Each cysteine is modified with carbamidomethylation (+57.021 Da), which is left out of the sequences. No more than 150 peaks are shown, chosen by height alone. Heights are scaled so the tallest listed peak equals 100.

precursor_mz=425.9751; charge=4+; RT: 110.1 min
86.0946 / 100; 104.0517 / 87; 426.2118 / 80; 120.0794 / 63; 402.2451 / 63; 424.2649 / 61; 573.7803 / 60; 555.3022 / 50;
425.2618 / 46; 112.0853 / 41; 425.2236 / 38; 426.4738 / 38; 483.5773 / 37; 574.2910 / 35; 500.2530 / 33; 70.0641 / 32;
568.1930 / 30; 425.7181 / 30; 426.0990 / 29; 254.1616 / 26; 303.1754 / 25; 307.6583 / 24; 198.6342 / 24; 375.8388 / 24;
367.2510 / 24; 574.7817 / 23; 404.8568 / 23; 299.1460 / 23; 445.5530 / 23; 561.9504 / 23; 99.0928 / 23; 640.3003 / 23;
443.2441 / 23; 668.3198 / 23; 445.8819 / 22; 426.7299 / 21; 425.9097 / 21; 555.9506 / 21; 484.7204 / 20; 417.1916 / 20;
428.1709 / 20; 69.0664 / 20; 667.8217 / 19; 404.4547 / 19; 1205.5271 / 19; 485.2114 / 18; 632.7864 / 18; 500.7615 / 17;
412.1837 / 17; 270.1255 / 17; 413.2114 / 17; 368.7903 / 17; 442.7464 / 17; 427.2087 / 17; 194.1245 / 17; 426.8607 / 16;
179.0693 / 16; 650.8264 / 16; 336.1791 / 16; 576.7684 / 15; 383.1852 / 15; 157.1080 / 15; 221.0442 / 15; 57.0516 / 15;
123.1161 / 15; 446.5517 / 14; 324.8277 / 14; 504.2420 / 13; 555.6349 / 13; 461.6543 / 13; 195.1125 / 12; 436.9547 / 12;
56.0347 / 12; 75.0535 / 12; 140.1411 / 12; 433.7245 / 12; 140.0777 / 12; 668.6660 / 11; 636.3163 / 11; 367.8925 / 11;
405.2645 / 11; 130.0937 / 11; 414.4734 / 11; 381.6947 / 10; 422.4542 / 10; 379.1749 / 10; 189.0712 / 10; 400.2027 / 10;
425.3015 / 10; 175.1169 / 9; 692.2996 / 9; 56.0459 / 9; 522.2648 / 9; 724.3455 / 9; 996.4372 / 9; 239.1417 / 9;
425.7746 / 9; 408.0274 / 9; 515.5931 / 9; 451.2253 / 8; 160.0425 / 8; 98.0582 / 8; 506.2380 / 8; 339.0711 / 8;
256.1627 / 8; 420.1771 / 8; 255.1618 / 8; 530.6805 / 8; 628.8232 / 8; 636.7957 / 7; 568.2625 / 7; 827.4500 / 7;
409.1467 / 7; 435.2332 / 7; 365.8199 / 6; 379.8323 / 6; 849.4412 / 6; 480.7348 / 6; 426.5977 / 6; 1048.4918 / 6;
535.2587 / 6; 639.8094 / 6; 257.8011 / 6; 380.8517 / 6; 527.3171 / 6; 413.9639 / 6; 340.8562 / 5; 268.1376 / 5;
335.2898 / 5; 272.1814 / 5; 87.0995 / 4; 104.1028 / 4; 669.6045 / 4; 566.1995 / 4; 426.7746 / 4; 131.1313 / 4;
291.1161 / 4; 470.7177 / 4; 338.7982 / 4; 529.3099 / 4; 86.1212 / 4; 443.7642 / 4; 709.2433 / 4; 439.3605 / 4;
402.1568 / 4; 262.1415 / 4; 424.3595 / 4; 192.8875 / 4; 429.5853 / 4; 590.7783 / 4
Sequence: RPIGMFDILAFVQR, carrying a potassium ion in place of a proton (+37.956 Da) at an undetermined site
Chance of being right: 90%
Protein match: Small ribosomal subunit protein eS4 (rps4E, I3R7P7) | Measured neutral mass: 1699.871 Da
Marked peaks: 70.0641 = immonium P, 86.0946 = immonium L/I, 87.0995 = immonium L/I isotope, 104.0517 = immonium M, 112.0853 = immonium R-NH3, 120.0794 = immonium F, 157.1080 = y1-H2O, 175.1169 = y1, 254.1616 = b2, 303.1754 = y2, 367.2510 = b3, 402.2451 = y3, 424.2649 = b4, 484.7204 = b8 2+, 500.2530 = y8 2+, 555.3022 = b5, 568.2625 = b10-NH3 2+, 573.7803 = y9 2+, 667.8217 = y11 2+, 668.3198 = y11 2+ isotope, 724.3455 = y12 2+

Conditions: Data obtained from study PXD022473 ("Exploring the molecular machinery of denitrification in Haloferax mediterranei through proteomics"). Derived from Haloferax mediterranei ATCC 33500. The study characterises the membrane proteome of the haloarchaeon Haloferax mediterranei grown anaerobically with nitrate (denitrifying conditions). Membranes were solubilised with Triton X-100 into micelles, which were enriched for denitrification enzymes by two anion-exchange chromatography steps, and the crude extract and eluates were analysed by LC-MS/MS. Sample conditions: strain: R-4 (ATCC 33500); material: membrane fraction (detergent micelles); genotype: wild type; treatment: anaerobic with 50 mM nitrate (denitrifying); time: 6 days anaerobic incubation; medium: 20% salt water with 0.5% yeast extract; extract: Triton X-100 solubilised membrane proteins; method: reversed-phase peptide LC, positive ESI QTOF, Auto MS/MS. Cleaved with trypsin. Method used for fragmentation: CID.